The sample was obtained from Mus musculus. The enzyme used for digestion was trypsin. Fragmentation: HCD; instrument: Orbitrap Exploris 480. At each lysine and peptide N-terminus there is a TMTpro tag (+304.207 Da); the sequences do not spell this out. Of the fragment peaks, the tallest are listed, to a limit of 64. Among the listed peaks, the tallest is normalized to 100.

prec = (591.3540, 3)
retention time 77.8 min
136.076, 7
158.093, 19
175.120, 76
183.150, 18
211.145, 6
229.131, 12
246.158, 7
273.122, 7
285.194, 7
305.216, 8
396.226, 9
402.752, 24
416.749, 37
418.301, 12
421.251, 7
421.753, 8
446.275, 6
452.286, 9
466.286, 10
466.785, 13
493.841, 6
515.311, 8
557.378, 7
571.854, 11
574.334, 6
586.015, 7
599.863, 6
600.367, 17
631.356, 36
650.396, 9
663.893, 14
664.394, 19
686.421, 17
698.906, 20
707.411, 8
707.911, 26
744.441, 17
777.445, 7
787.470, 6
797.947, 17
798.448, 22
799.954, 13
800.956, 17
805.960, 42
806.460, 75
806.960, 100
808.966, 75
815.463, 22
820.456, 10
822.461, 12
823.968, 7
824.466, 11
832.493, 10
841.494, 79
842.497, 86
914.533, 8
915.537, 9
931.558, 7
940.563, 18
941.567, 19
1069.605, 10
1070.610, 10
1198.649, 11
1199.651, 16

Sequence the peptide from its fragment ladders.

A precursor at m/z 591.3540 with charge 3+ means a neutral mass of 1771.040 Da.

y ions: C-terminus first, starting mass water plus a proton (19.018):
y1 175.120: +156.102 = R
y2 246.158: +71.038 = A
y4 446.275: +200.117 = possibly L/I + S, or T + V
y5 574.334: +128.059 = Q
y6 631.356: +57.022 = G
y7 744.441: +113.085 = L/I
y8 841.494: +97.053 = P
y9 940.563: +99.069 = V
y10 1069.605: +129.042 = E
y11 1198.649: +129.044 = E
The gap from the last y ion to the whole peptide (MH+) is 573.40, which corresponds to possibly L/I + R, after taking off the terminal +304.21

b series, read from the N-terminus, starting from a proton (1.007):
b1 418.301: +417.294 = L/I with the terminal +304.21
b? 832.493: +414.192 = unidentified residues
b? 931.558: +99.065 = V

Between the cleavages of b 418.301 and y 1198.649, by the precursor mass: 156.10 = R

From these steps alone: LREEVPLGQ[200.117 Da]AR. Each L may be isoleucine.

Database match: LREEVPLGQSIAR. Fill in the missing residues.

SI weighs 200.116, for the gap of 200.117.
Whole peptide: calculated 1771.028 Da, measured 1771.040.

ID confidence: firm
Peak assignments:
y8	841.494
y1	175.120
b4^2	416.749
y6	631.356
b4-NH3	815.463
y1-NH3	158.093
b9^2 M+1	664.394
y9 M+1	941.567
y9	940.563
y7	744.441
b3-NH3	686.421
b9^2	663.893
b1	418.301
y2-NH3	229.131
y8-NH3	824.466
y11	1198.649
b5^2	466.286
b4	832.493
y10 M+1	1070.610
y10	1069.605
internal PLGQ	396.226
b5-NH3 M+1	915.537
b10^2	707.411
whole tag	305.216
b5-NH3	914.533
y8^2 M+1	421.753
y8^2	421.251
y2	246.158
b2-NH3	557.378
b5	931.558
internal GQS	273.122
y5	574.334
y4	446.275
b8^2	599.863